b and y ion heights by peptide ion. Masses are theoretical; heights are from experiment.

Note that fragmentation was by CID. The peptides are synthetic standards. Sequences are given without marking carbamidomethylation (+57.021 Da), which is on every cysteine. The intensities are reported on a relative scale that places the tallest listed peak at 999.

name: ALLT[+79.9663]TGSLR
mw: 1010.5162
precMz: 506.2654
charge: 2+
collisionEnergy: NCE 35
mz_values: [175.119, 185.128, 288.203, 298.213, 375.235, 414.205, 432.257, 470.747, 479.227, 533.304, 580.274, 637.296, 714.318, 827.402, 837.412]
intensity_values: [90, 300, 80, 180, 140, 869, 999, 180, 60, 340, 100, 10, 460, 729, 10]
label: ["y1", "b2", "y2", "b3", "y3", "y7 2+", "y4", "y8 2+", "b4", "y5", "b5", "b6", "y6", "y7", "b8"]

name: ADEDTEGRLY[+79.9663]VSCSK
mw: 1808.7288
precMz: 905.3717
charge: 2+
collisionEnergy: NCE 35
mz_values: [394.175, 431.141, 437.680, 468.698, 481.208, 532.189, 575.260, 580.276, 661.231, 665.272, 690.305, 708.788, 718.253, 747.818, 788.803, 812.340, 823.306, 832.319, 869.853, 874.354, 936.390, 987.438, 1092.491, 1149.512, 1230.467, 1278.555, 1329.536, 1379.603, 1416.568, 1576.599, 1663.631]
intensity_values: [50, 40, 60, 50, 170, 30, 160, 220, 110, 80, 519, 170, 130, 420, 90, 919, 120, 130, 999, 539, 110, 100, 40, 240, 170, 30, 440, 40, 20, 90, 50]
label: ["y3", "b4", "b8 2+", "y7 2+", "y4", "b5", "y9 2+", "y5", "b6", "b11 2+", "y11 2+", "b12 2+", "b7", "y12 2+", "b13 2+", "y13 2+", "y6", "b14 2+", "y14 2+", "b8", "y7", "b9", "y8", "y9", "b10", "y10", "b11", "y11", "b12", "b13", "b14"]

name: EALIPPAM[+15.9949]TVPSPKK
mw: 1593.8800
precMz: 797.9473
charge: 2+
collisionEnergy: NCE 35
mz_values: [314.171, 427.255, 536.297, 556.345, 584.823, 641.365, 655.414, 697.907, 733.426, 756.461, 903.497, 1039.549, 1071.587, 1168.639, 1281.724]
intensity_values: [140, 80, 10, 70, 999, 100, 20, 20, 40, 10, 10, 30, 40, 989, 20]
label: ["b3", "b4", "y10 2+", "y5", "y11 2+", "y12 2+", "y6", "y13 2+", "y14 2+", "y7", "y8", "b10", "y10", "y11", "y12"]

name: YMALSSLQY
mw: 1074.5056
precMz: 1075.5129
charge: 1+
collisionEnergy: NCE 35
mz_values: [310.140, 366.148, 423.224, 479.232, 510.256, 566.264, 597.288, 653.296, 710.372, 766.380, 781.409, 894.439, 912.450]
intensity_values: [20, 60, 30, 70, 50, 100, 120, 210, 160, 569, 260, 999, 10]
label: ["y2", "b3", "y3", "b4", "y4", "b5", "y5", "b6", "y6", "b7", "y7", "b8", "y8"]

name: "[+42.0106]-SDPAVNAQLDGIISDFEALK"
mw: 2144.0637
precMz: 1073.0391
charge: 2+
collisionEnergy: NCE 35
mz_values: [331.234, 342.130, 413.167, 460.277, 512.235, 604.314, 607.345, 626.278, 660.856, 697.315, 722.372, 760.404, 809.404, 817.425, 825.374, 866.959, 902.478, 922.488, 938.458, 951.004, 1008.518, 1035.572, 1053.485, 1092.594, 1110.506, 1207.620, 1223.590, 1320.705, 1336.674, 1423.706, 1448.763, 1519.800, 1538.733, 1633.843, 1685.802, 1732.912, 1814.844, 1885.881, 1998.965]
intensity_values: [20, 50, 140, 30, 210, 20, 60, 60, 70, 260, 110, 60, 599, 40, 120, 200, 130, 500, 999, 619, 200, 190, 30, 120, 50, 749, 210, 390, 210, 50, 140, 100, 10, 210, 30, 20, 40, 10, 50]
label: ["y3", "b3", "b4", "y4", "b5", "y11 2+", "y5", "b6", "y12 2+", "b7", "y6", "y14 2+", "y7", "y15 2+", "b8", "y16 2+", "y17 2+", "y8", "b9", "y18 2+", "y19 2+", "y9", "b10", "y10", "b11", "y11", "b12", "y12", "b13", "b14", "y13", "y14", "b15", "y15", "b16", "y16", "b17", "b18", "b19"]

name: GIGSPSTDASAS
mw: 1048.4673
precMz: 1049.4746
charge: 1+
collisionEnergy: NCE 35
mz_values: [450.183, 499.251, 551.231, 600.299, 715.326, 735.316, 786.363, 822.348, 873.395, 879.369, 944.432, 992.453]
intensity_values: [20, 30, 90, 60, 180, 999, 230, 180, 280, 370, 659, 30]
label: ["y5", "b6", "y6", "b7", "b8", "y8", "b9", "y9", "b10", "y10", "b11", "y11"]

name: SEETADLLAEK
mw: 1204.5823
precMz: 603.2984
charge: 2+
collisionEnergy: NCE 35
mz_values: [217.082, 276.155, 346.124, 347.193, 447.172, 460.277, 495.261, 518.209, 559.782, 573.361, 633.236, 688.388, 746.320, 759.425, 859.404, 860.472, 930.441, 989.515, 1059.484]
intensity_values: [300, 60, 160, 340, 170, 210, 100, 150, 30, 140, 80, 490, 110, 430, 250, 639, 100, 999, 120]
label: ["b2", "y2", "b3", "y3", "b4", "y4", "y9 2+", "b5", "y10 2+", "y5", "b6", "y6", "b7", "y7", "b8", "y8", "b9", "y9", "b10"]

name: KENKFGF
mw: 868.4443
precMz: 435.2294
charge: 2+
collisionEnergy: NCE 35
mz_values: [166.086, 223.108, 306.661, 370.176, 372.188, 498.271, 500.283, 612.314, 647.351, 704.373, 741.357]
intensity_values: [222, 278, 166, 111, 111, 111, 222, 721, 111, 111, 999]
label: ["y1", "y2", "y5 2+", "y3", "b3", "y4", "b4", "y5", "b5", "b6", "y6"]

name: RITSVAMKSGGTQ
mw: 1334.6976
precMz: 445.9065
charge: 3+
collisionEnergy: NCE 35
mz_values: [147.076, 248.124, 270.192, 279.174, 289.151, 305.146, 314.692, 354.671, 362.167, 371.240, 380.213, 390.189, 439.724, 458.272, 483.240, 487.776, 516.287, 533.763, 544.798, 557.341, 577.294, 590.306, 595.322, 628.378, 708.334, 759.418, 779.372]
intensity_values: [102, 23, 79, 68, 11, 23, 238, 125, 11, 23, 91, 375, 999, 91, 23, 114, 307, 295, 238, 511, 204, 23, 477, 250, 170, 182, 68]
label: ["y1", "y2", "b2", "b5 2+", "y6 2+", "y3", "b6 2+", "y7 2+", "y4", "b3", "b7 2+", "y8 2+", "y9 2+", "b4", "y10 2+", "b9 2+", "b10 2+", "y11 2+", "b11 2+", "b5", "y6", "y12 2+", "b12 2+", "b6", "y7", "b7", "y8"]

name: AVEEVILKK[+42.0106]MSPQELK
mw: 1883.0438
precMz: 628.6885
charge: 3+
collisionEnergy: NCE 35
mz_values: [259.153, 260.197, 300.155, 307.679, 351.195, 389.239, 416.715, 429.198, 441.768, 501.768, 517.298, 526.821, 528.266, 565.816, 592.341, 614.351, 622.358, 641.350, 678.900, 684.384, 701.383, 728.434, 748.413, 754.435, 792.955, 812.934, 832.423, 857.476, 869.476, 882.529, 1002.529, 1052.635, 1183.676, 1270.708]
intensity_values: [20, 30, 60, 30, 30, 20, 70, 50, 70, 90, 30, 549, 160, 350, 120, 330, 170, 80, 230, 30, 430, 170, 20, 180, 140, 60, 190, 999, 80, 70, 120, 130, 30, 10]
label: ["y4 2+", "y2", "b3", "y5 2+", "y6 2+", "y3", "y7 2+", "b4", "b8 2+", "y8 2+", "y4", "b9 2+", "b5", "y9 2+", "b10 2+", "y5", "y10 2+", "b6", "y11 2+", "b12 2+", "y6", "y12 2+", "b13 2+", "b7", "y13 2+", "b14 2+", "y7", "y14 2+", "b15 2+", "b8", "y8", "b9", "b10", "b11"]

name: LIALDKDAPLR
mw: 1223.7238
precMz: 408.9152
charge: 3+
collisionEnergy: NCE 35
mz_values: [193.132, 227.175, 228.650, 298.213, 350.211, 385.256, 420.745, 456.293, 464.267, 499.785, 556.327, 571.320]
intensity_values: [10, 180, 50, 10, 20, 50, 10, 20, 40, 999, 120, 20]
label: ["y3 2+", "b2", "y4 2+", "b3", "y6 2+", "y3", "b8 2+", "y4", "y8 2+", "y9 2+", "y10 2+", "y5"]

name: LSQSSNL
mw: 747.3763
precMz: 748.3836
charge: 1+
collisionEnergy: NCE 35
mz_values: [246.145, 329.182, 416.214, 420.209, 503.246, 548.267, 617.289, 635.299]
intensity_values: [10, 100, 210, 140, 280, 470, 999, 190]
label: ["y2", "b3", "b4", "y4", "b5", "y5", "b6", "y6"]

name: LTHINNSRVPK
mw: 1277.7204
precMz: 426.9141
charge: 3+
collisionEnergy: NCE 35
mz_values: [215.139, 244.166, 293.687, 352.198, 390.704, 407.730, 464.272, 465.282, 468.754, 499.335, 518.288, 532.802, 566.815, 579.325, 583.325, 814.453]
intensity_values: [106, 30, 15, 76, 45, 136, 439, 30, 76, 15, 166, 999, 91, 30, 348, 30]
label: ["b2", "y2", "y5 2+", "b3", "b7 2+", "y7 2+", "y8 2+", "b4", "b8 2+", "y4", "b9 2+", "y9 2+", "b10 2+", "b5", "y10 2+", "y7"]